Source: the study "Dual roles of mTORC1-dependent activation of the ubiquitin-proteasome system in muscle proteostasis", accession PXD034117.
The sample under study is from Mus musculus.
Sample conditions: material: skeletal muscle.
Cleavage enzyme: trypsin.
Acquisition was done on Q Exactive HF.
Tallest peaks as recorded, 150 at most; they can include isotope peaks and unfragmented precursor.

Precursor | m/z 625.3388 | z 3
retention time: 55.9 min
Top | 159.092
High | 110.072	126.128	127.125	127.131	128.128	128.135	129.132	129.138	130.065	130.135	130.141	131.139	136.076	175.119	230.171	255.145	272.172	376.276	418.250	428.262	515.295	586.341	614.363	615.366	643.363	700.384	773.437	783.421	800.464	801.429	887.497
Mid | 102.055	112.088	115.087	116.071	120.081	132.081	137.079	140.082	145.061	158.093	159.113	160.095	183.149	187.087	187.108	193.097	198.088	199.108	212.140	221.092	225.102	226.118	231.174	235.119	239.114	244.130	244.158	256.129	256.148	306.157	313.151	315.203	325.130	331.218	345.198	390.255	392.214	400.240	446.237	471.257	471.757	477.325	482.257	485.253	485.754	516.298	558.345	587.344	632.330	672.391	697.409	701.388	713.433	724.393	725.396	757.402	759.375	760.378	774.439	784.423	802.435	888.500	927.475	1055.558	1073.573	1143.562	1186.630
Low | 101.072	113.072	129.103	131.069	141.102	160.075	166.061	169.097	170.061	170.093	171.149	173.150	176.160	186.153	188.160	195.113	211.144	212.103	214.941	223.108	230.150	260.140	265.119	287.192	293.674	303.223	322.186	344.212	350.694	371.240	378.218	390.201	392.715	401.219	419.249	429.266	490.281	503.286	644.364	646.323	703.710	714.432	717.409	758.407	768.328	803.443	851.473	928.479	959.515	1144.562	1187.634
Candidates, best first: {"(tmt)-TSPAGGTWSSVVSGVPR": 0.99}
PTMs: a TMT 6/10/11-plex tag on the N-terminus | Error: +2.6 ppm | Bonds covered: 14 of 16 | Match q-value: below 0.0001 | Source protein: Ataxin-2 (Atxn2, O70305) | Stretches of unproven order: P3-A4, V12-S13
Annotation:
imm(W): 159.092
whole tag: 230.171
y6: 614.363
y2-NH3: 255.145
b7: 801.429
reporter: 130.141
reporter: 128.128
reporter: 129.138
b2: 418.250
b6: 700.384
reporter: 126.128
reporter: 129.132
y9: 887.497
y2: 272.172
reporter: 130.135
y1: 175.119
reporter: 131.139
b4: 586.341
reporter: 127.125
b7-H2O: 783.421
reporter: 127.131
y8: 800.464
y4: 428.262
a7: 773.437
b5: 643.363
a5: 615.366
reporter: 128.135
b7 isotope: 802.435
y9 isotope: 888.500
b6 isotope: 701.388
y7: 713.433
b1: 331.218
y1-NH3: 158.093
imm(W) isotope: 160.095
a4: 558.345
a7 isotope: 774.439
b10-H2O: 1143.562
a6: 672.391
internal-PAG: 226.118
b4 isotope: 587.344
internal-SV: 187.108
imm(R-NH3): 112.088
y10-H2O: 1055.558
internal-SV-CO: 159.113
y2-NH3 isotope: 256.148
b7-H2O isotope: 784.423
y10: 1073.573
internal-SPA: 256.129
internal-SG: 145.061
internal-VSG: 244.130
b2-H2O: 400.240
a2: 390.255
internal-SPAG: 313.151
whole tag isotope: 231.174
b5 isotope: 644.364
internal-PA-CO: 141.102
y4 isotope: 429.266
y7 isotope: 714.432
b10-H2O isotope: 1144.562
y3: 371.240
b7 2nd isotope: 803.443
a1: 303.223
internal-PA: 169.097